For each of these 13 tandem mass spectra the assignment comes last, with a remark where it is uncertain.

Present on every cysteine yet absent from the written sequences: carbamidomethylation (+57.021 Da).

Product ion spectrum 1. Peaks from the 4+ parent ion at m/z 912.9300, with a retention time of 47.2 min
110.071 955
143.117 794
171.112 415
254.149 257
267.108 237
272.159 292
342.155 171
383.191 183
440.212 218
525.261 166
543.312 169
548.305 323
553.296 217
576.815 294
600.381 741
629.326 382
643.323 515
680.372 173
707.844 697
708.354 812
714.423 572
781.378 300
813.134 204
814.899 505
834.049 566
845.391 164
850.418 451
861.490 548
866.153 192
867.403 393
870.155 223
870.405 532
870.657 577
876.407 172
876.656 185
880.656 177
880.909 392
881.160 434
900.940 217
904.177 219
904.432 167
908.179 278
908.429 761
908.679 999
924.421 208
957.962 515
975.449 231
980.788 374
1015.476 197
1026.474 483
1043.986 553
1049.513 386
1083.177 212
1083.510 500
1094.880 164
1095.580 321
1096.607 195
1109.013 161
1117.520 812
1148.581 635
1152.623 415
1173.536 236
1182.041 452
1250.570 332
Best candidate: GLTEGLHGFHVHEFGDNTAGCTSAGPHFNPLSRK picked at isotope +1, probability 0.90
Elemental formula: C159H235N49O49S; Protein match: Superoxide dismutase [Cu-Zn] (SOD1, P00441); Organism: Homo sapiens; Stretches of unproven order: G1-L2, G5-L6, G8-H10, G20-A24, P26-H27, P30-K34
Fragment assignments: 600.381 [y5], 714.423 [y6], 861.490 [y7], 548.305 [y9++], 1152.623 [y10], 576.815 [y10++], 814.899 [y15++], 850.418 [y16++], 900.940 [y17++], 957.962 [y18++], 1015.476 [y19++], 1043.986 [y20++], 1117.520 [y21++], 1182.041 [y22++], 1250.570 [y23++], 834.049 [y23+++], 980.788 [y27+++], 1026.474 [y28+++], 1083.177 [y30+++], 870.155 [y32++++], 171.112 [b2], 272.159 [b3], 1049.513 [b10], 525.261 [b10++], 1148.581 [b11], 643.323 [b12++], 707.844 [b13++], 781.378 [b14++], 867.403 [b16++], 924.421 [b17++], 1109.013 [y21-NH3++], 1173.536 [y22-NH3++], 254.149 [b3-H2O], 440.212 [b5-H2O], 553.296 [b6-H2O], 143.117 [a2], 908.179 [prec-H2O++++], 908.429 [prec-NH3++++], 267.108 [int(HE)], 342.155 [int(HGF)], 110.071 [H immonium], 870.405 [y32++++ isotope], 870.657 [y32++++ 2nd isotope], 908.679 [prec-NH3++++ isotope], 1083.510 [y30+++ isotope]

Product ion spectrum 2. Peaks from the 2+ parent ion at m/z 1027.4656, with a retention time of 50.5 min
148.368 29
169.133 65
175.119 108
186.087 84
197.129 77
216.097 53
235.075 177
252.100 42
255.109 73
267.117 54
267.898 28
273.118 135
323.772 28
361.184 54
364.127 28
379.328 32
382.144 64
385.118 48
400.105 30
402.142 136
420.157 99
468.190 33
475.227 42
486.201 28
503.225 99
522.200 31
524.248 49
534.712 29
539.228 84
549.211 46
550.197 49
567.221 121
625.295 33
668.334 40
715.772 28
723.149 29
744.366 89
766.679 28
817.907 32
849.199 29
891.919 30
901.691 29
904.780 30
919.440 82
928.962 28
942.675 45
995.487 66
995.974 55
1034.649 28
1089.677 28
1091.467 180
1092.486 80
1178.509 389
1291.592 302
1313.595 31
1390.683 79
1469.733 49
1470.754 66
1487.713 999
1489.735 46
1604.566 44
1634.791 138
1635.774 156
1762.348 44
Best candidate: GQSM[+15.9949]FPVLSGDFFTYADR, probability 0.99
Elemental formula: C93H132N22O29S; Precursor mass error: -4.1 ppm; Protein match: Alpha-mannosidase 2 (MAN2A1, Q16706); Organism: Homo sapiens; Stretches of unproven order: G1-Q2, G10-D11, A16-D17
Fragment assignments: 175.119 [y1], 361.184 [y3], 524.248 [y4], 625.295 [y5], 919.440 [y7], 1091.467 [y9], 1178.509 [y10], 1291.592 [y11], 1390.683 [y12], 1487.713 [y13], 744.366 [y13++], 1634.791 [y14], 817.907 [y14++], 186.087 [b2], 273.118 [b3], 420.157 [b4], 567.221 [b5], 1469.733 [y13-H2O], 255.109 [b3-H2O], 402.142 [b4-H2O], 503.225 [b5-CH4SO], 549.211 [b5-H2O], 550.197 [b5-NH3], 539.228 [a5], 169.133 [int(PV-CO)], 197.129 [int(PV)], 216.097 [int(QS)], 235.075 [int(SM[+15.9949])], 382.144 [int(SM[+15.9949]F)]

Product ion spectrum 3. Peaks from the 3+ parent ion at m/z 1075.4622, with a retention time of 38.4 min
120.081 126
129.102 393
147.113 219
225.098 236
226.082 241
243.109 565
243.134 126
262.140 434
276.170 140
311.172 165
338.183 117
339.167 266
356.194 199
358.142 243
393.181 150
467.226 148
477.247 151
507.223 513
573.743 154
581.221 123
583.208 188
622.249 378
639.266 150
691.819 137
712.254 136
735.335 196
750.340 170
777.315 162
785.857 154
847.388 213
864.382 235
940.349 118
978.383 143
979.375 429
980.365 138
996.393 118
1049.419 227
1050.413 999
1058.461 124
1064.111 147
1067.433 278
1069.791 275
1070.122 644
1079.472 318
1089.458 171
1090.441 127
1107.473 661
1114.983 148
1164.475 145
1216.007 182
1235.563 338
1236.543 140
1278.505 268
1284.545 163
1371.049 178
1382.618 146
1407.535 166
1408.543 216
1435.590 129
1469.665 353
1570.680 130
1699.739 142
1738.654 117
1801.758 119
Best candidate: QNLEGDHSDAPMETETSFKNENKDNMDK, probability 0.99
Elemental formula: C130H202N38O54S2; Precursor mass error: -0.7 ppm; Protein match: Heat shock 70 kDa protein 4L (HSPA4L, O95757); Organism: Homo sapiens; Stretches of unproven order: Q1-N2, E4-D6, S8-D9, M12-T14, N20-E21
Fragment assignments: 147.113 [y1], 262.140 [y2], 393.181 [y3], 507.223 [y4], 622.249 [y5], 750.340 [y6], 864.382 [y7], 1107.473 [y9], 1235.563 [y10], 1382.618 [y11], 691.819 [y11++], 1469.665 [y12], 735.335 [y12++], 785.857 [y13++], 1699.739 [y14], 1079.472 [y18++], 1114.983 [y19++], 1216.007 [y21++], 1284.545 [y22++], 243.109 [b2], 356.194 [b3], 996.393 [b9], 1067.433 [b10], 1164.475 [b11], 129.102 [y1-H2O], 1089.458 [y9-H2O], 1090.441 [y9-NH3], 225.098 [b2-H2O], 226.082 [b2-NH3], 338.183 [b3-H2O], 339.167 [b3-NH3], 467.226 [b4-H2O], 639.266 [b6-H2O], 777.315 [b7-NH3], 978.383 [b9-H2O], 979.375 [b9-NH3], 1049.419 [b10-H2O], 1050.413 [b10-NH3], 573.743 [b11-H2O++], 1278.505 [b12-NH3], 1407.535 [b13-NH3], 1738.654 [b16-NH3], 1069.791 [prec-NH3+++], 243.134 [int(LE)], 276.170 [int(FK)], 358.142 [int(PME)], 477.247 [int(SFKN)], 120.081 [F immonium], 1070.122 [prec-NH3+++ isotope], 1408.543 [b13-NH3 isotope]

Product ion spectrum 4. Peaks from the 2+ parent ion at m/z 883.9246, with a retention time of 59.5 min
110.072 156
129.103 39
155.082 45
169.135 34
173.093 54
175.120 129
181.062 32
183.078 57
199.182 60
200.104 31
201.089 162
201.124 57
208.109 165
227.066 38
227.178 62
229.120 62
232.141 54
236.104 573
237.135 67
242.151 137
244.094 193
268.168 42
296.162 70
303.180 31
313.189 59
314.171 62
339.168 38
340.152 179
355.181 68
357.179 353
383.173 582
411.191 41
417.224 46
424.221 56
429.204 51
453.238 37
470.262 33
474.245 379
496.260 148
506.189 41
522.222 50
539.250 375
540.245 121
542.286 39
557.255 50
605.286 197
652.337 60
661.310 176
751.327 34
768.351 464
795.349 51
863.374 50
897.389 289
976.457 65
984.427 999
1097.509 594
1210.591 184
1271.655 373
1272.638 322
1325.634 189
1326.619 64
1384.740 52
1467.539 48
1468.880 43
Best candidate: Q[+0.9840]ALQDLLSEYMGNAGR, probability 0.98
Elemental formula: C74H119N21O27S; Precursor mass error: +2.3 ppm; Protein match: Catenin alpha-1 (CTNNA1, P35221); Organism: Homo sapiens; Stretches of unproven order: Q1-A2
Fragment assignments: 175.120 [y1], 232.141 [y2], 303.180 [y3], 417.224 [y4], 474.245 [y5], 605.286 [y6], 768.351 [y7], 897.389 [y8], 984.427 [y9], 1097.509 [y10], 1210.591 [y11], 1325.634 [y12], 201.089 [b2], 314.171 [b3], 557.255 [b5], 751.327 [y7-NH3], 183.078 [b2-H2O], 296.162 [b3-H2O], 424.221 [b4-H2O], 539.250 [b5-H2O], 652.337 [b6-H2O], 173.093 [a2], 199.182 [int(LL-CO)], 201.124 [int(LS)], 227.178 [int(LL)], 229.120 [int(DL)], 242.151 [int(LQ)], 244.094 [int(QD)], 313.189 [int(ALQ)], 357.179 [int(LQD)], 470.262 [int(LQDL)]

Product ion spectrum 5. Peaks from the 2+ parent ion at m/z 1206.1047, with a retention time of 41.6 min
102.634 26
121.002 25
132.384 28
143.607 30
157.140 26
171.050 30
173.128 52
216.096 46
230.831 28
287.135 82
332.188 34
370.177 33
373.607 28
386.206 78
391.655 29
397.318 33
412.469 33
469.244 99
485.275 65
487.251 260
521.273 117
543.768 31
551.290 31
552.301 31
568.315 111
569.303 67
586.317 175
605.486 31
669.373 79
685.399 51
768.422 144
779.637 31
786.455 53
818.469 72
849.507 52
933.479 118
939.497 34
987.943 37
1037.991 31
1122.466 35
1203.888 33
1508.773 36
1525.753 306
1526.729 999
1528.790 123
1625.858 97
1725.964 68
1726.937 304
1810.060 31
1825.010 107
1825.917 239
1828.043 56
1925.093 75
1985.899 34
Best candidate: TVTNAVVTVPAYFN[+0.9840]DSQRQATK, probability 0.55; or anything else, probability 0.45
Fragment assignments: 933.479 [y8], 1526.729 [y13], 1825.917 [y16], 487.251 [b5], 586.317 [b6], 685.399 [b7], 469.244 [b5-H2O], 568.315 [b6-H2O], 569.303 [b6-NH3], 768.422 [b8-H2O], 173.128 [a2], 287.135 [int(TNA)], 386.206 [int(VTNA)]

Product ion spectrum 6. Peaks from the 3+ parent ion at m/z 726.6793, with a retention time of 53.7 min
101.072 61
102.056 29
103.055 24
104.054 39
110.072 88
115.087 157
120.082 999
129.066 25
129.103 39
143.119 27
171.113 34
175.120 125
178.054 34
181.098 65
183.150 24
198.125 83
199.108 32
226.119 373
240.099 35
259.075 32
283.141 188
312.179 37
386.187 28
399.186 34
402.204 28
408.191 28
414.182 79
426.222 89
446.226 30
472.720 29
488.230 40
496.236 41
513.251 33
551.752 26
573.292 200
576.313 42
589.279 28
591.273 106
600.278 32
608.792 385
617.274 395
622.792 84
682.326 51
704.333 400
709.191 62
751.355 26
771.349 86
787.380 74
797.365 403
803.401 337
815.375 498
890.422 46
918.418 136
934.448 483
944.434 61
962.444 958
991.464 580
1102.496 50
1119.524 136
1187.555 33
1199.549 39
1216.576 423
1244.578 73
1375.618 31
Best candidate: RAEMEPTFPQGMVMFNHR, probability 0.99
Elemental formula: C94H144N28O26S3; Precursor mass error: +8.8 ppm; Protein match: Zinc finger protein 281 (ZNF281, Q9Y2X9); Organism: Homo sapiens; Stretches of unproven order: R1-M4, P6-T7
Fragment assignments: 175.120 [y1], 312.179 [y2], 426.222 [y3], 573.292 [y4], 704.333 [y5], 803.401 [y6], 402.204 [y6++], 934.448 [y7], 991.464 [y8], 496.236 [y8++], 1119.524 [y9], 1216.576 [y10], 608.792 [y10++], 682.326 [y11++], 488.230 [b4], 617.274 [b5], 815.375 [b7], 408.191 [b7++], 962.444 [b8], 1187.555 [b10], 1244.578 [b11], 622.792 [b11++], 1375.618 [b12], 1102.496 [y9-NH3], 551.752 [y9-NH3++], 1199.549 [y10-NH3], 600.278 [y10-NH3++], 797.365 [b7-H2O], 399.186 [b7-H2O++], 944.434 [b8-H2O], 472.720 [b8-H2O++], 589.279 [a5], 787.380 [a7], 171.113 [int(PT-CO)], 181.098 [int(PT-H2O)], 198.125 [int(PQ-CO)], 199.108 [int(PT)], 226.119 [int(PQ)], 283.141 [int(PQG)], 414.182 [int(PQGM)], 513.251 [int(PQGMV)], 101.072 [Q immonium], 102.056 [E immonium], 104.054 [M immonium], 110.072 [H immonium], 120.082 [F immonium]

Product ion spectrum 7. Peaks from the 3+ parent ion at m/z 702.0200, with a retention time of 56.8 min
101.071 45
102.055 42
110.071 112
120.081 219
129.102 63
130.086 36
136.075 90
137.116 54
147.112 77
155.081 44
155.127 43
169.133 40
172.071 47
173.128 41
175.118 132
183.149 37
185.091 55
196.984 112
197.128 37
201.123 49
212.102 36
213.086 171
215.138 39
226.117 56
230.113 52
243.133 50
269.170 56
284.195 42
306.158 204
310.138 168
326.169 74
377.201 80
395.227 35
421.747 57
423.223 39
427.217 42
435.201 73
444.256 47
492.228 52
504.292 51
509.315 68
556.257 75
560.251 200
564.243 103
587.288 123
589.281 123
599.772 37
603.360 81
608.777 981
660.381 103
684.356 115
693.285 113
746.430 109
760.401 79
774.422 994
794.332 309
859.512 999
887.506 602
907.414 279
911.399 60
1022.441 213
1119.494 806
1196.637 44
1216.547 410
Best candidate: SRLFVGNLPPDITEEEMR picked at isotope +1, probability 0.90
Elemental formula: C91H147N25O30S; Protein match: Non-POU domain-containing octamer-binding protein (NONO, Q15233); Organism: Homo sapiens; Stretches of unproven order: S1-F4
Fragment assignments: 175.118 [y1], 306.158 [y2], 435.201 [y3], 564.243 [y4], 693.285 [y5], 794.332 [y6], 907.414 [y7], 1022.441 [y8], 1119.494 [y9], 560.251 [y9++], 1216.547 [y10], 608.777 [y10++], 504.292 [b4], 603.360 [b5], 660.381 [b6], 774.422 [b7], 887.506 [b8], 444.256 [b8++], 1196.637 [b11], 599.772 [y10-H2O++], 746.430 [a7], 859.512 [a8], 172.071 [int(GN)], 185.091 [int(PD-CO)], 197.128 [int(IT-H2O)], 213.086 [int(PD)], 215.138 [int(IT)], 310.138 [int(PPD)], 326.169 [int(PDI)], 423.223 [int(LPPD)], 427.217 [int(PDIT)], 556.257 [int(PDITE)], 102.055 [E immonium], 120.081 [F immonium]

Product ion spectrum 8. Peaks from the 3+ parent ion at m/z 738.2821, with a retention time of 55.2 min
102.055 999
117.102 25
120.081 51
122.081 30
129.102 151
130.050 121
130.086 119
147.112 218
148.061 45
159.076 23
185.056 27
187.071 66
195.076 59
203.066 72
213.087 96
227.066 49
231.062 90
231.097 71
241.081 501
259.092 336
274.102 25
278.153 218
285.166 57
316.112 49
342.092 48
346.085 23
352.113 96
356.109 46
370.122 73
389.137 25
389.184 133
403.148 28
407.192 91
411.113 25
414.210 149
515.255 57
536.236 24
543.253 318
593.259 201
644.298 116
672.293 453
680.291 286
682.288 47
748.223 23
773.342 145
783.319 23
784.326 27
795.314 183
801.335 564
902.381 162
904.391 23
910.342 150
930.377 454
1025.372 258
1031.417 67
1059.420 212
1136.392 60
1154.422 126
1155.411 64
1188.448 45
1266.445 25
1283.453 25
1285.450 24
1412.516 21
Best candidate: RGAEEEEEEEDDDSGEEMK, probability 0.99
Elemental formula: C84H129N23O45S; Precursor mass error: +0.5 ppm; Protein match: Dematin (DMTN, Q08495); Organism: Homo sapiens; Stretches of unproven order: R1-A3
Fragment assignments: 147.112 [y1], 278.153 [y2], 407.192 [y3], 536.236 [y4], 593.259 [y5], 680.291 [y6], 795.314 [y7], 910.342 [y8], 1025.372 [y9], 1154.422 [y10], 1283.453 [y11], 285.166 [b3], 414.210 [b4], 543.253 [b5], 672.293 [b6], 801.335 [b7], 930.377 [b8], 1059.420 [b9], 129.102 [y1-H2O], 130.086 [y1-NH3], 389.184 [y3-H2O], 1136.392 [y10-H2O], 783.319 [b7-H2O], 515.255 [a5], 644.298 [a6], 773.342 [a7], 902.381 [a8], 159.076 [int(GE-CO)], 185.056 [int(DS-H2O)], 187.071 [int(GE)], 203.066 [int(DS)], 231.062 [int(DD)], 231.097 [int(EE-CO)], 241.081 [int(EE-H2O)], 259.092 [int(EE)], 274.102 [int(SGE)], 316.112 [int(GEE)], 346.085 [int(DDD)], 403.148 [int(SGEE)], 102.055 [E immonium]

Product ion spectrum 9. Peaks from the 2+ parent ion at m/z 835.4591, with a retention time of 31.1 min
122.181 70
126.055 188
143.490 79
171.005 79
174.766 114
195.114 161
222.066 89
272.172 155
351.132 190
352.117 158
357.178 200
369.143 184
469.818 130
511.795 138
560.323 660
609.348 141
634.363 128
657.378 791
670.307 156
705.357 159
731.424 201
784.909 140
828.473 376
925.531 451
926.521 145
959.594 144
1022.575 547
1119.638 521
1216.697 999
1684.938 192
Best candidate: IDQPPPPPPPPPPAPR, probability 0.99
Elemental formula: C79H120N20O20; Precursor mass error: +2.9 ppm; Protein match: Disabled homolog 2-interacting protein (DAB2IP, Q5VWQ8); Organism: Homo sapiens; Stretches of unproven order: I1-Q3, P11-A14, P15-R16
Fragment assignments: 272.172 [y2], 634.363 [y6], 731.424 [y7], 828.473 [y8], 925.531 [y9], 1022.575 [y10], 511.795 [y10++], 1119.638 [y11], 560.323 [y11++], 1216.697 [y12], 657.378 [y13++], 357.178 [b3], 195.114 [int(PP)]

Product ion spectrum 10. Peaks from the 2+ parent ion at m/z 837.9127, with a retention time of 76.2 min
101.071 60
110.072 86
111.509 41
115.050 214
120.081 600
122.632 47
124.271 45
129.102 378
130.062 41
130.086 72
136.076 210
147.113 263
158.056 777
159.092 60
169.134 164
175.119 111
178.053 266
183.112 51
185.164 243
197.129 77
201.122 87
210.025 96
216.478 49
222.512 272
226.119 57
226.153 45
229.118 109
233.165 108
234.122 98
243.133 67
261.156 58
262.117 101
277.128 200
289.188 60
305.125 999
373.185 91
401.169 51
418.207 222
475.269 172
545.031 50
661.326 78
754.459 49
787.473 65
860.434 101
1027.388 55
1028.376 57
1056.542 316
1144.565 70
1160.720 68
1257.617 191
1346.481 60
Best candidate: [+43.0058]-NFINSPVAQADWAAK, probability 0.99
Elemental formula: C75H111N21O23; Precursor mass error: -3.2 ppm; Protein match: Myosin-11 (MYH11, P35749); Organism: Homo sapiens; Stretches of unproven order: N4-S5, P6-V7, A8-Q9, A10-D11
Fragment assignments: 147.113 [y1], 289.188 [y3], 475.269 [y4], 661.326 [y6], 860.434 [y8], 1056.542 [y10], 1257.617 [y12], 158.056 [b1], 305.125 [b2], 418.207 [b3], 129.102 [y1-H2O], 130.086 [y1-NH3], 201.122 [y2-NH3], 130.062 [a1], 277.128 [a2], 169.134 [int(PV-CO)], 197.129 [int(PV)], 101.071 [Q immonium], 120.081 [F immonium], 159.092 [W immonium]

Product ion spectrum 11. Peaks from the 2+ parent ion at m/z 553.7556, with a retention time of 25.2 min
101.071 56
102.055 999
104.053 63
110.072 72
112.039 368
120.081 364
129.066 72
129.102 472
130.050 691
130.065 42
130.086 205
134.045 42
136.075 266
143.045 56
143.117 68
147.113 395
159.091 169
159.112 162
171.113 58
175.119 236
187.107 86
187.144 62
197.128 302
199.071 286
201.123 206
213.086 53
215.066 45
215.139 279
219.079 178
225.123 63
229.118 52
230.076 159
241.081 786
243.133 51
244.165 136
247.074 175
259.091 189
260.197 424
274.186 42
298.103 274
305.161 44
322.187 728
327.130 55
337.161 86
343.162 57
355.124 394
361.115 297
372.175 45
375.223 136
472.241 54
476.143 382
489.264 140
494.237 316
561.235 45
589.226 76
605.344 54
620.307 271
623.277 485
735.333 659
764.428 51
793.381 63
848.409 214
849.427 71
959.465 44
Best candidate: [+42.0106]-SEIDMNDIK, probability 0.99
Elemental formula: C45H75N11O19S; Precursor mass error: +0.5 ppm; Protein match: Annexin A1 (ANXA1, P04083); Organism: Homo sapiens; Stretches of unproven order: none
Fragment assignments: 147.113 [y1], 260.197 [y2], 375.223 [y3], 489.264 [y4], 620.307 [y5], 735.333 [y6], 848.409 [y7], 130.050 [b1], 259.091 [b2], 372.175 [b3], 129.102 [y1-H2O], 130.086 [y1-NH3], 472.241 [y4-NH3], 241.081 [b2-H2O], 102.055 [a1], 343.162 [int(NDI)], 361.115 [int(DMN)], 476.143 [int(DMND)], 104.053 [M immonium]

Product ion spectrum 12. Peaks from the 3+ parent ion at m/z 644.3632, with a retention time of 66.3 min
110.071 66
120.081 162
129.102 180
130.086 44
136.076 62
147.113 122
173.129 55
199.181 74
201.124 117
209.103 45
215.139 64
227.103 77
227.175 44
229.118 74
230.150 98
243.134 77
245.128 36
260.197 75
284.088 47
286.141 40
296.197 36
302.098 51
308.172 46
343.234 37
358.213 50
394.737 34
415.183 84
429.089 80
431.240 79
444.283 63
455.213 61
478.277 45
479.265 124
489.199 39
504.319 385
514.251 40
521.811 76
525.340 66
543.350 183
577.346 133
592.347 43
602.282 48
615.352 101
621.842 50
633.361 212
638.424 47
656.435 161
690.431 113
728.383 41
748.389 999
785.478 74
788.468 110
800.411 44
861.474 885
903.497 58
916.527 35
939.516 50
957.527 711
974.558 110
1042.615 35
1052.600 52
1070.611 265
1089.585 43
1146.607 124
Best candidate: TKLTVLEGDILDEPFLK, probability 0.99
Elemental formula: C89H147N19O28; Precursor mass error: +0.8 ppm; Stretches of unproven order: T1-K2, P14-F15
Fragment assignments: 147.113 [y1], 260.197 [y2], 504.319 [y4], 633.361 [y5], 748.389 [y6], 861.474 [y7], 431.240 [y7++], 974.558 [y8], 1089.585 [y9], 1146.607 [y10], 230.150 [b2], 343.234 [b3], 444.283 [b4], 543.350 [b5], 656.435 [b6], 785.478 [b7], 957.527 [b9], 479.265 [b9++], 1070.611 [b10], 592.347 [b11++], 129.102 [y1-H2O], 130.086 [y1-NH3], 615.352 [y5-H2O], 525.340 [b5-H2O], 638.424 [b6-H2O], 939.516 [b9-H2O], 1052.600 [b10-H2O], 1042.615 [a10], 173.129 [int(TV-CO)], 199.181 [int(IL-CO)], 201.124 [int(TV)], 215.139 [int(LT)], 227.103 [int(EP)], 227.175 [int(IL)], 229.118 [int(DI)], 243.134 [int(LE)], 245.128 [int(PF)], 284.088 [int(EGD-H2O)], 286.141 [int(GDI)], 302.098 [int(EGD)], 358.213 [int(PFL)], 415.183 [int(LEGD)], 455.213 [int(LDEP)], 489.199 [int(DEPF)], 120.081 [F immonium]

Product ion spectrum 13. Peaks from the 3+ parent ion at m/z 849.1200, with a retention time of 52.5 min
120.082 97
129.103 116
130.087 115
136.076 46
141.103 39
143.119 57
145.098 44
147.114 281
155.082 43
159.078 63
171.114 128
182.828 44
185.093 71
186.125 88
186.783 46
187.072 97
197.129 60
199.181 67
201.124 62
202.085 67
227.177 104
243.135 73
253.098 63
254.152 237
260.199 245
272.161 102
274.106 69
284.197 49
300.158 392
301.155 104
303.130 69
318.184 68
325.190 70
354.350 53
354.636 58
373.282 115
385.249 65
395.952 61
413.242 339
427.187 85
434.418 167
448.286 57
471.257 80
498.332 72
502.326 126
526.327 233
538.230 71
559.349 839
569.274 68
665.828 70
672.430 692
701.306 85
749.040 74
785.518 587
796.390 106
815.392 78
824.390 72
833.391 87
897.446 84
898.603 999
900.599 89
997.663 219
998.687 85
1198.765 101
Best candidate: VATAQDDITGDGTTSN[+0.9840]VLIIGELLK, probability 0.75; or VATAQDDITGDGTTSNVLIIGELLK picked at isotope +1, probability 0.20
The 1 Da shift has two readings: isotope or deamidation.
Protein match: T-complex protein 1 subunit zeta (CCT6A, P40227); Organism: Homo sapiens
Fragment assignments (top candidate): 147.114 [y1], 260.199 [y2], 373.282 [y3], 502.326 [y4], 559.349 [y5], 672.430 [y6], 785.518 [y7], 898.603 [y8], 997.663 [y9], 171.114 [b2], 272.161 [b3], 471.257 [b5], 701.306 [b7], 129.103 [y1-H2O], 130.087 [y1-NH3], 254.152 [b3-H2O], 325.190 [b4-H2O], 796.390 [b8-H2O], 897.446 [b9-H2O], 143.119 [a2], 159.078 [int(TG)], 187.072 [int(GE)], 199.181 [int(LI-CO)], 227.177 [int(LI)], 243.135 [int(EL)], 274.106 [int(TGD)], 284.197 [int(IIG)], 300.158 [int(IGE)], 413.242 [int(IIGE)]

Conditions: Species of origin: Homo sapiens. Proteins were cut into peptides with trypsin. The fragments were produced by HCD.